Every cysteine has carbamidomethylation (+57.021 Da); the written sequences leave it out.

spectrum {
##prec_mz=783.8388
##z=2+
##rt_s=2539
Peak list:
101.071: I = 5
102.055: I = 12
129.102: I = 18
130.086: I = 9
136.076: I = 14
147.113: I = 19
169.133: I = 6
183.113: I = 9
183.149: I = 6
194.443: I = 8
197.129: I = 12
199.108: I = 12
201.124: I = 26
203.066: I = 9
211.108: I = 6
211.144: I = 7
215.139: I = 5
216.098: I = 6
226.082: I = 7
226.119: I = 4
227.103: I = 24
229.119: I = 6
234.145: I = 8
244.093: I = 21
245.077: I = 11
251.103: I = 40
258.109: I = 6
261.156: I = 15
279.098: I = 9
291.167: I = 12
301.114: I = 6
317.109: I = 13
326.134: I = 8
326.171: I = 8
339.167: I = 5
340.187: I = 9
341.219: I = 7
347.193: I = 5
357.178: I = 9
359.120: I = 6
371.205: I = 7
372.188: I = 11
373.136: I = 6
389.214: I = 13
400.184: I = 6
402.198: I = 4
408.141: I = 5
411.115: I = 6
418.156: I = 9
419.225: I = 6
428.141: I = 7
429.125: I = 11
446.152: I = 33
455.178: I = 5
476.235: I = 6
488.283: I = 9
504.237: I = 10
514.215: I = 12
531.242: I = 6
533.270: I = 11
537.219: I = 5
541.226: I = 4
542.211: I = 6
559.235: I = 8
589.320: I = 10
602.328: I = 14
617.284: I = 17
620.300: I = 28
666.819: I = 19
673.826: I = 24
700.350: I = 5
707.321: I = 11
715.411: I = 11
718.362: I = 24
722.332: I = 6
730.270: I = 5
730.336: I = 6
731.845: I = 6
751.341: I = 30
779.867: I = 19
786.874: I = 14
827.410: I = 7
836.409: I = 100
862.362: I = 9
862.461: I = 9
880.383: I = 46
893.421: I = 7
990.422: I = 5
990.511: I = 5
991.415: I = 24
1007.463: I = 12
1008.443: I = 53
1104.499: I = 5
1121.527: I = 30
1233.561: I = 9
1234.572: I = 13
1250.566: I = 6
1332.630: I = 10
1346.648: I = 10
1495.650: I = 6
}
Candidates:
#1 SDNELQEMSNQGSK (0.99)
PTMs: none | Error: +0.2 ppm | Share of listed intensity explained: 36% | Backbone bonds with an ion: 12 of 13 | Source protein: Clusterin (CLU, P10909) | Position in protein: 27-40 | Precursor neutral mass: 1565.663 Da | Stretches of unproven order: S1-D2
Peak identities: immonium Q 101.071; immonium E 102.055; y1-18 129.102; y1-17 130.086; y1 147.113; b2 203.066; y2 234.145; y3 291.167; b3 317.109; NEL-18 internal 339.167; NEL internal 357.178; DNE internal 359.120; y4-17 402.198; a4 418.156; y4 419.225; b4-18 428.141; b4-17 429.125; b4 446.152; a5 531.242; y5 533.270; b5-18 541.226; b5-17 542.211; b5 559.235; y6 620.300; y7 751.341; y8 880.383; y9-17 991.415; y9 1008.443; y10-17 1104.499; y10 1121.527; y11 1250.566

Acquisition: Source species: Homo sapiens. The sample: material: saliva; clinical group: healthy; fraction: 4. Peptide fragmentation: HCD.